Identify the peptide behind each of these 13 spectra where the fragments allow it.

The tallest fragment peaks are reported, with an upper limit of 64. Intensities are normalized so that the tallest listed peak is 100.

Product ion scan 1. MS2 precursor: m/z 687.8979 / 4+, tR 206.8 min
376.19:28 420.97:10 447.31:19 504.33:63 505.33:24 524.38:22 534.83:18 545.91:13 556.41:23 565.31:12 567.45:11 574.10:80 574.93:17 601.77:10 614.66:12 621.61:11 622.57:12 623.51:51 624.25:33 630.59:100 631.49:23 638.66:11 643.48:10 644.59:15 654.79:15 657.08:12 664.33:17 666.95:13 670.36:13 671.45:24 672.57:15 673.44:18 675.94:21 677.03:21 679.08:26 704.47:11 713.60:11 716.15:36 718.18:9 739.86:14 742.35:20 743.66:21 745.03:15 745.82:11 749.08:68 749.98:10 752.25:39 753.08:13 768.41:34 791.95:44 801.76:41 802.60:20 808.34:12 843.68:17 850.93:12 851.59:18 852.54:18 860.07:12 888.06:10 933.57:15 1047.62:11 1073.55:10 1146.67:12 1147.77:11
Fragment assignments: 376.19: y1, 447.31: y2, 504.33: y3, 630.59: y8^2, 752.25: y10^2, 801.76: y11^2, 850.93: y12^2, 1047.62: b7, 1146.67: b8, 623.51: b9^2, 745.03: b11^2, 505.33: y3 M+1
First choice: (tmt)-LFEISDIVVQDPSK(tmt)DVGAK(tmt) with an M+1 precursor
Confidence in the match: probable
Could also be: none
Observed mass: 2747.562 Da (M+1 peak)
Stretches of unproven order: L1-I7, Q10-D11, P12-V16

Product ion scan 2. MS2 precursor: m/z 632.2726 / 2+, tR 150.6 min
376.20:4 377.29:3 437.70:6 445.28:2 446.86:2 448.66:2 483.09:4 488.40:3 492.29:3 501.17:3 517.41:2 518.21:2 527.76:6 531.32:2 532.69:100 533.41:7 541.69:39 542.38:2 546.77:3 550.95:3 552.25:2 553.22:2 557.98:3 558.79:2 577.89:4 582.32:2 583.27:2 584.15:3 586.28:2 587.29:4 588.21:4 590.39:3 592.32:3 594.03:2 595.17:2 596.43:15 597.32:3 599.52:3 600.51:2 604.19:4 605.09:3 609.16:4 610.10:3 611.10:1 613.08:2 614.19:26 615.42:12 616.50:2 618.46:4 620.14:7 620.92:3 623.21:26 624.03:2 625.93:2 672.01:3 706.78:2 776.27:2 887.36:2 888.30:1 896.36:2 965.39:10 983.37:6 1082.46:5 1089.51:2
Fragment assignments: 492.29: b2, 983.37: b6, 1082.46: b7, 965.39: b6-H2O, 623.21: parent-H2O^2
First choice: (tmt)-DFDEC(cam)SVY
Confidence in the match: favoured
Could also be: none
Observed mass: 1262.531 Da

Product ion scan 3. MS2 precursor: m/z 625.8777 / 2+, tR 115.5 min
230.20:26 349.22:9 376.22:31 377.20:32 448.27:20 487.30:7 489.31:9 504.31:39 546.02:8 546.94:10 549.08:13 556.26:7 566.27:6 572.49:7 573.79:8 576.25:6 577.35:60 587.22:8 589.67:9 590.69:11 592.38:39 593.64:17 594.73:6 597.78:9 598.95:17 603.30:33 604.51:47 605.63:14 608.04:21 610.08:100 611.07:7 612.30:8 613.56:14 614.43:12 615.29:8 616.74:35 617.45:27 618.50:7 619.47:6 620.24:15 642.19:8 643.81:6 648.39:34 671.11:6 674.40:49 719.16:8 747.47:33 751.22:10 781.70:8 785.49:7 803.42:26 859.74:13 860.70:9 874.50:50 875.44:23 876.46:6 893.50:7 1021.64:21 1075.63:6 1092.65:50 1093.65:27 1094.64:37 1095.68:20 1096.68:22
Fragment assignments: 376.22: y1, 504.31: y2, 603.30: y3, 674.40: y4, 803.42: y5, 874.50: y6, 377.20: b1, 448.27: b2, 577.35: b3, 648.39: b4, 747.47: b5, 487.30: y2-NH3, 785.49: y5-H2O, 349.22: a1, 616.74: parent-H2O^2
First choice: (tmt)-FAEAVQK(tmt)
Confidence in the match: secure
Could also be: none
Species: Rattus norvegicus
Observed mass: 1249.741 Da
Stretches of unproven order: none

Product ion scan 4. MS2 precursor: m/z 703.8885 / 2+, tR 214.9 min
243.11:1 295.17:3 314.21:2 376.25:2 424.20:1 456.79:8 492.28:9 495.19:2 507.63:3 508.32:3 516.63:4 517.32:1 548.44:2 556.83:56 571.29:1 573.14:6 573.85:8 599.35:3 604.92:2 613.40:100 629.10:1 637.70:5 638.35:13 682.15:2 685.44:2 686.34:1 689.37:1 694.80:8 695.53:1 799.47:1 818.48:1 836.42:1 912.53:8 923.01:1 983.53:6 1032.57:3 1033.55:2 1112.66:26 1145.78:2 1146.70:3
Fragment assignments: 295.17: y2, 424.20: y3, 495.19: y4, 685.44: b4, 799.47: b5, 912.53: b6, 983.53: b7, 1112.66: b8, 694.80: parent-H2O^2
First choice: (tmt)-ELVNNLAEIY
Confidence in the match: secure
Could also be: none
Species: Rattus norvegicus
Observed mass: 1405.762 Da
Stretches of unproven order: E1-N4, I9-Y10

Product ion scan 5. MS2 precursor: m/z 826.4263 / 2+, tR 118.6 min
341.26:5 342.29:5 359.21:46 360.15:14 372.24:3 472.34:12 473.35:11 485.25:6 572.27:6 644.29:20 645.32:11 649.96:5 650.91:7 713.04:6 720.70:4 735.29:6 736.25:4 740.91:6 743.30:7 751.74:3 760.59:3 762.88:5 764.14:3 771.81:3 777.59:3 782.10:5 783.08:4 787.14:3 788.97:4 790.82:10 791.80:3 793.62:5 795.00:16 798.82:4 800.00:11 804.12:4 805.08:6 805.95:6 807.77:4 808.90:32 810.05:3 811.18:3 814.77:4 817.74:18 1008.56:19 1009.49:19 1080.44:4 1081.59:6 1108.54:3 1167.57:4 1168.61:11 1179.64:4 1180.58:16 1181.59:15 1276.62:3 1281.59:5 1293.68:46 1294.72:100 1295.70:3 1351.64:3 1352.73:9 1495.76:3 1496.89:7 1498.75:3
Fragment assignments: 359.21: y3, 644.29: y6, 1080.44: y10, 1167.57: y11, 1351.64: y13, 372.24: b2, 485.25: b3, 572.27: b4, 735.29: b5, 1008.56: b8, 1293.68: b11, 341.26: y3-H2O, 817.74: parent-H2O^2, 360.15: y3 M+1, 645.32: y6 M+1
First choice: (tmt)-AAISYTGDVADPSR
Confidence in the match: secure
Could also be: none
Species: Rattus norvegicus
Observed mass: 1650.838 Da
Stretches of unproven order: T6-D8, V9-D11, P12-R14

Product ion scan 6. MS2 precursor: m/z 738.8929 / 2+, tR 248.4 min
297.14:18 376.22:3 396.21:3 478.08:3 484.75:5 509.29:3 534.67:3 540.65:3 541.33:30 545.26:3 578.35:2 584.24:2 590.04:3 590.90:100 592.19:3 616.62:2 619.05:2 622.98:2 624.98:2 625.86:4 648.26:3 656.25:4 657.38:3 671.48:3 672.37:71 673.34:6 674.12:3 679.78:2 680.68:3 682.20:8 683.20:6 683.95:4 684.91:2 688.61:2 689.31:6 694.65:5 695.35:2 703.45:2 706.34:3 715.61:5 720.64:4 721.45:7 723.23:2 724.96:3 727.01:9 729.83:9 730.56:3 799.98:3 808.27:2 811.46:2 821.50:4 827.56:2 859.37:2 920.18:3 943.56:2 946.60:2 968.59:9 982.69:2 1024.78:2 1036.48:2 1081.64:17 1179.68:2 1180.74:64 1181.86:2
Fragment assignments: 297.14: y2, 396.21: y3, 509.29: y4, 821.50: b5, 968.59: b6, 1081.64: b7, 1180.74: b8, 729.83: parent-H2O^2, 1181.86: b8 M+1
First choice: (tmt)-ITYVDFLVYD
Confidence in the match: secure
Could also be: none
Observed mass: 1475.771 Da
Stretches of unproven order: I1-D5, Y9-D10

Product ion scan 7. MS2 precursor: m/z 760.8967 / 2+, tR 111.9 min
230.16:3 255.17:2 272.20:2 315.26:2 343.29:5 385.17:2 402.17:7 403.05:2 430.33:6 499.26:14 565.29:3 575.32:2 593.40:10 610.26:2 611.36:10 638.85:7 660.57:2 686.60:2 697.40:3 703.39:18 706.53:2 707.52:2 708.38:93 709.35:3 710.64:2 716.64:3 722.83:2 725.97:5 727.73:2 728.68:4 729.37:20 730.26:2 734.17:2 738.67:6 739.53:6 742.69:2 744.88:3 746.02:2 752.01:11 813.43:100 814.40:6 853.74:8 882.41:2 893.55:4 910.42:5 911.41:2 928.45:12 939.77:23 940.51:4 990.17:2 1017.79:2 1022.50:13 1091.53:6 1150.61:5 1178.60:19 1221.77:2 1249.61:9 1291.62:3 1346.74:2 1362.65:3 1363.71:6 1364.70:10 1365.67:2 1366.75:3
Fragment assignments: 272.20: y2, 499.26: y4, 813.43: y7, 928.45: y8, 1091.53: y9, 1178.60: y10, 343.29: b1, 430.33: b2, 593.40: b3, 708.38: b4, 893.55: b6, 1022.50: b7, 1150.61: b8, 1249.61: b9, 1346.74: b10, 255.17: y2-NH3, 611.36: y5-NH3, 910.42: y8-H2O, 575.32: b3-H2O, 315.26: a1, 565.29: a3, 752.01: parent-H2O^2, 709.35: b4 M+1, 814.40: y7 M+1
First choice: (tmt)-LSYN(deam)GQEQVPR
Confidence in the match: secure
Could also be: none
Species: Rattus norvegicus
Observed mass: 1519.779 Da
Stretches of unproven order: G5-Q6

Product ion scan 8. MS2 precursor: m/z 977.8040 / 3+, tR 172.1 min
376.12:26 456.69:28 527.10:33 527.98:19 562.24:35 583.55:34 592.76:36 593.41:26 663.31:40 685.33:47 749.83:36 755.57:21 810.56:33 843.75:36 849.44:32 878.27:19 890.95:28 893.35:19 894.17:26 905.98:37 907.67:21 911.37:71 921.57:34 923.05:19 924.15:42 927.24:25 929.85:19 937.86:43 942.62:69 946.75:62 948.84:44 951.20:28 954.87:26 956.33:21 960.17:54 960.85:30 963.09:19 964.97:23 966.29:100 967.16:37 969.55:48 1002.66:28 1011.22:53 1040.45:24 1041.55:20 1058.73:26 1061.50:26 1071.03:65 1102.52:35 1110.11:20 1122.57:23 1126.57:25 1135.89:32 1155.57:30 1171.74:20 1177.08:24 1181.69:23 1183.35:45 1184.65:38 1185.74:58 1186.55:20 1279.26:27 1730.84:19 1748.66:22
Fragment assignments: 376.12: y1, 562.24: y3, 663.31: y4, 810.56: y5, 911.37: y6, 1040.45: y7, 1748.66: y13, 969.55: b6, 1183.35: b8, 592.76: b8^2, 685.33: b10^2, 749.83: b11^2, 946.75: b14^2, 1011.22: b15^2, 1061.50: b16^2, 1185.74: b18^2, 893.35: y6-H2O, 1155.57: a8, 1041.55: y7 M+1
First choice: (tmt)-VIHNEFTLGEEC(triox)ELETM(ox)TGEK(tmt)
Confidence in the match: probable
Could also be: none
Species: Rattus norvegicus
Observed mass: 2930.390 Da
Stretches of unproven order: V1-F6, T7-L8, G9-E10, C12-L14, G19-E20

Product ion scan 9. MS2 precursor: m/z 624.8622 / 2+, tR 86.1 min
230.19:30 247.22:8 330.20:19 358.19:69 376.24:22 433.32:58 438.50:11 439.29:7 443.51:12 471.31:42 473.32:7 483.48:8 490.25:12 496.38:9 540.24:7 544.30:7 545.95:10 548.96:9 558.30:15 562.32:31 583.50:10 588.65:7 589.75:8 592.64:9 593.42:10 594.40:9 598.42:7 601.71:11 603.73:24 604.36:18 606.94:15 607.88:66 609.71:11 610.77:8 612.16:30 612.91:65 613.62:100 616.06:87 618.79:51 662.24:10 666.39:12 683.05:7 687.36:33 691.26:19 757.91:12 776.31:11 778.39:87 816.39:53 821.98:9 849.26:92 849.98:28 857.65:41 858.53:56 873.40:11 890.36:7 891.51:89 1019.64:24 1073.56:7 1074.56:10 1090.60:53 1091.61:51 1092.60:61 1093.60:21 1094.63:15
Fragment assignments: 376.24: y1, 433.32: y2, 562.32: y3, 691.26: y4, 778.39: y5, 891.51: y6, 358.19: b1, 471.31: b2, 558.30: b3, 687.36: b4, 816.39: b5, 873.40: b6, 544.30: y3-H2O, 540.24: b3-H2O, 330.20: a1, 616.06: parent-H2O^2
First choice: (tmt)-QISEEGK(tmt)
Confidence in the match: secure
Could also be: none
Species: Rattus norvegicus
Observed mass: 1247.710 Da
Stretches of unproven order: none

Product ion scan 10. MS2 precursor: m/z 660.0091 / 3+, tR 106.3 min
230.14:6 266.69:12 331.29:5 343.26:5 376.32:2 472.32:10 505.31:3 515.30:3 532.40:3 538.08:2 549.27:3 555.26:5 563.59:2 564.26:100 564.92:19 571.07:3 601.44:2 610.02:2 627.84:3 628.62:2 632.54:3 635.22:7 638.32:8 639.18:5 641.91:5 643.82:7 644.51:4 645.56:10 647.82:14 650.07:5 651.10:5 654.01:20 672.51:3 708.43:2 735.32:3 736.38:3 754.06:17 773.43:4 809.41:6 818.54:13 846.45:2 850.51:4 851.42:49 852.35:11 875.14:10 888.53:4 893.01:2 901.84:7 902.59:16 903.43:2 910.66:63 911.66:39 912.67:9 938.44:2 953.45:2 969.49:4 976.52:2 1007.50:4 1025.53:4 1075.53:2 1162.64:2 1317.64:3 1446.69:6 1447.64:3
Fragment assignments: 532.40: y2, 266.69: y2^2, 331.29: y3^2, 953.45: y5, 564.26: y7^2, 672.51: y9^2, 754.06: y10^2, 818.54: y11^2, 343.26: b1, 472.32: b2, 635.22: b3, 736.38: b4, 851.42: b5, 938.44: b6, 1025.53: b7, 1317.64: b9, 1446.69: b10, 902.59: b11^2, 773.43: y4-NH3, 1007.50: b7-H2O, 654.01: parent-H2O^3, 852.35: b5 M+1, 1447.64: b10 M+1
First choice: (tmt)-LEYTDSSYEEK(tmt)R
Confidence in the match: secure
Could also be: none
Observed mass: 1977.005 Da
Stretches of unproven order: Y8-E9

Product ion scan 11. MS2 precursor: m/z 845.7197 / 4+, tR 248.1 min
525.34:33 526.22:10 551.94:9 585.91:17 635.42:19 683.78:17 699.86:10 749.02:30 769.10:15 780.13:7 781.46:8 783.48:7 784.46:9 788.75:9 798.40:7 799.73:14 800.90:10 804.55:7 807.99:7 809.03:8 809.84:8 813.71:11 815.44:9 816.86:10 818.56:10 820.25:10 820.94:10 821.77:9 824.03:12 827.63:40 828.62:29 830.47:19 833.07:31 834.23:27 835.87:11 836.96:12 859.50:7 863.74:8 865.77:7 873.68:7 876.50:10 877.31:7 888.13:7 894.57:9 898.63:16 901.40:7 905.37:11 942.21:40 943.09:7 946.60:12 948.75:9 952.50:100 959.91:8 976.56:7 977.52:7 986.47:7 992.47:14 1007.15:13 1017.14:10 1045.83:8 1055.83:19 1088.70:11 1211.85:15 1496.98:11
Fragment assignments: 525.34: y5, 551.94: y8^2, 769.10: y12^2, 898.63: y14^2, 942.21: y15^2, 1055.83: y17^2, 780.13: y19^3, 783.48: b5, 1496.98: b11, 1088.70: b17^2, 894.57: b6-H2O, 833.07: b13-H2O^2, 1211.85: b19-H2O^2, 526.22: y5 M+1
First choice: (tmt)-IITILEEEVQVSVC(cam)GLYTYGK(tmt)PVPGR with an M+1 precursor
Confidence in the match: favoured
Could also be: (tmt)-IITILEEEVQ(deam)VSVC(cam)GLYTYGK(tmt)PVPGR (outside chance)
A deamidated peptide is hard to tell from a heavier isotope of the unmodified one.
Species: Bos taurus
Observed mass: 3378.850 Da (M+1 peak)

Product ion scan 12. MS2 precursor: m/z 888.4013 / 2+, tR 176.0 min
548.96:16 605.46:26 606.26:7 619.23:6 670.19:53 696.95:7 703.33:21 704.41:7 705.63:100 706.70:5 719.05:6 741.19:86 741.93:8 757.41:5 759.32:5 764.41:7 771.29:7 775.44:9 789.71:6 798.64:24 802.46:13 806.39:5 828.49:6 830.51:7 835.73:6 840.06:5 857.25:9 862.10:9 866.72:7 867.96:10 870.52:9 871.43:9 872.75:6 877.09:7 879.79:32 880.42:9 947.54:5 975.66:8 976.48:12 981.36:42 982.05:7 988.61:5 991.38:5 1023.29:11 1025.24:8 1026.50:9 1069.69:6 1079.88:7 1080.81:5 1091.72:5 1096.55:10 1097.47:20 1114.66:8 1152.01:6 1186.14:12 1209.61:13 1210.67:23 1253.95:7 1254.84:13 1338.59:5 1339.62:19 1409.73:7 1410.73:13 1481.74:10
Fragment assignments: 764.41: b4, 1025.24: b6, 1096.55: b7, 1209.61: b8, 1338.59: b9, 1409.73: b10, 879.79: parent-H2O^2
First choice: (tmt)-EM(ox)EENFALEAANY
Confidence in the match: favoured
Could also be: none
Observed mass: 1774.788 Da

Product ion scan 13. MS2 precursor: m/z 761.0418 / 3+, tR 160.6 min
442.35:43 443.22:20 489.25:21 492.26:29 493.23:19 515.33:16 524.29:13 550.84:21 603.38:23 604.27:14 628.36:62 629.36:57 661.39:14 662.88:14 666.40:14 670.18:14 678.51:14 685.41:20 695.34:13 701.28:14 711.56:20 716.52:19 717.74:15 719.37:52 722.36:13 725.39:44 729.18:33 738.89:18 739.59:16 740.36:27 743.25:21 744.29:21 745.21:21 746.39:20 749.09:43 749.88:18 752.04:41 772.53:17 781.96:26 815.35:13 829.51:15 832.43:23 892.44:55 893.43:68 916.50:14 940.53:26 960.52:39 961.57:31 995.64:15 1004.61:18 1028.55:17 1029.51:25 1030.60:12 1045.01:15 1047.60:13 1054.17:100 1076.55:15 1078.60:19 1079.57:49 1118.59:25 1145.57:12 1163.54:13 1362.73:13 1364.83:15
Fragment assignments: 489.25: y4, 604.27: y5, 719.37: y6, 832.43: y7, 1076.55: y9, 1163.54: y10, 685.41: b4, 772.53: b5, 829.51: b6, 960.52: b7, 1047.60: b8, 1118.59: b9, 603.38: b10^2, 725.39: b12^2, 781.96: b13^2, 940.53: b16^2, 1004.61: b17^2, 1054.17: b18^2, 1145.57: y10-H2O, 550.84: b9-H2O^2, 716.52: b12-H2O^2, 995.64: b17-H2O^2, 1045.01: b18-H2O^2
First choice: (tmt)-LQTLSGMSASDELDDSQVR
Confidence in the match: secure
Could also be: none
Observed mass: 2280.104 Da
Stretches of unproven order: L1-L4, D11-E12

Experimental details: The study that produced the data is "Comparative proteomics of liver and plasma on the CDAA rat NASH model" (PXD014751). The sample was sourced from Rattus norvegicus. Experimental condition: strain: Han Wistar (RjHan:WI); time: 12 weeks on diet; diet: CDAA and CSAA animals mixed in one TMT plex. Proteins were proteolysed with trypsin. These are CID spectra acquired on Orbitrap Fusion Lumos. Fragment m/z values are accurate only to about 0.5.